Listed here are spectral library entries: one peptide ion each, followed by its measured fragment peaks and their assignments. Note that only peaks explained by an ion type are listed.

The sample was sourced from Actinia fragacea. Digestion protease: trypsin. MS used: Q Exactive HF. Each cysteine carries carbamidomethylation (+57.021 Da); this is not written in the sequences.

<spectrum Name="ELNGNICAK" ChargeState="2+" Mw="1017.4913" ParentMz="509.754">
<mz>102.055 129.102 130.086 133.043 147.112 172.071 200.139 201.123 215.139 218.149 225.123 228.134 243.134 286.114 339.165 378.179 399.198 491.263 605.304 662.326 759.343 776.370</mz>
<intensity>22 64 26 7 46 8 8 8 100 28 23 14 11 13 18 65 6 32 11 51 22 57</intensity>
<ion>"a1" "y1-H2O" "y1-NH3" "immonium C(cam)" "y1" "int. NG" "y2-H2O" "y2-NH3" "a2" "y2" "b2-H2O" "int. LN" "b2" "int. NGN" "b3-H2O" "y3" "int. LNGN" "y4" "y5" "y6" "y7-NH3" "y7"</ion>
</spectrum>
Confidence: 99%

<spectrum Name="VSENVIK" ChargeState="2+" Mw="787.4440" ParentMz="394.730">
<mz>102.055 129.102 130.086 147.113 159.113 187.107 260.196 331.124 343.160 359.264 402.198 430.192 473.307 602.350 689.380</mz>
<intensity>28 16 15 24 20 10 24 28 8 6 19 38 11 16 100</intensity>
<ion>"immonium E" "y1-H2O" "y1-NH3" "y1" "a2" "b2" "y2" "int. SEN" "int. ENV" "y3" "a4" "b4" "y4" "y5" "y6"</ion>
</spectrum>
Confidence: 99%

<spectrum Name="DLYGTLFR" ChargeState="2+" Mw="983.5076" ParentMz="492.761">
<mz>120.081 136.075 175.119 197.128 201.123 215.139 221.092 229.118 305.160 322.187 435.270 536.316 575.327 593.338 739.379 756.401</mz>
<intensity>19 73 12 3 100 6 3 15 4 5 6 9 10 56 6 72</intensity>
<ion>"immonium F" "immonium Y" "y1" "int. TL-H2O" "a2" "int. TL" "int. YG" "b2" "y2-NH3" "y2" "y3" "y4" "y5-H2O" "y5" "y6-NH3" "y6"</ion>
</spectrum>
Confidence: 99%

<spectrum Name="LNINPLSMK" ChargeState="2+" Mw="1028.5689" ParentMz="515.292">
<mz>104.053 129.102 130.086 147.112 183.112 183.149 200.139 201.123 211.107 211.143 228.134 278.153 298.175 325.186 365.184 393.213 412.217 478.266 575.320 689.362 802.447 899.461 916.484</mz>
<intensity>9 30 13 32 38 17 24 25 26 12 93 9 13 8 34 14 8 7 100 48 48 9 24</intensity>
<ion>"immonium M" "y1-H2O" "y1-NH3" "y1" "int. LS-H2O" "int. PL-CO" "a2" "int. LS" "b2-NH3" "int. PL" "b2" "y2" "int. PLS" "int. INP" "y3" "y7-NH3^2" "int. NPLS" "y4" "y5" "y6" "y7" "y8-NH3" "y8"</ion>
</spectrum>
Confidence: 99%

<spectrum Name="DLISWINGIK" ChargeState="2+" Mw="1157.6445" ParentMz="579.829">
<mz>129.102 130.086 147.113 159.091 201.123 229.117 260.196 285.155 317.217 342.201 431.259 544.343 730.424 817.453 930.535</mz>
<intensity>28 14 22 18 100 39 6 6 7 10 14 11 19 44 6</intensity>
<ion>"y1-H2O" "y1-NH3" "y1" "immonium W" "a2" "b2" "y2" "int. ING" "y3" "b3" "y4" "y5" "y6" "y7" "y8"</ion>
</spectrum>
Confidence: 99%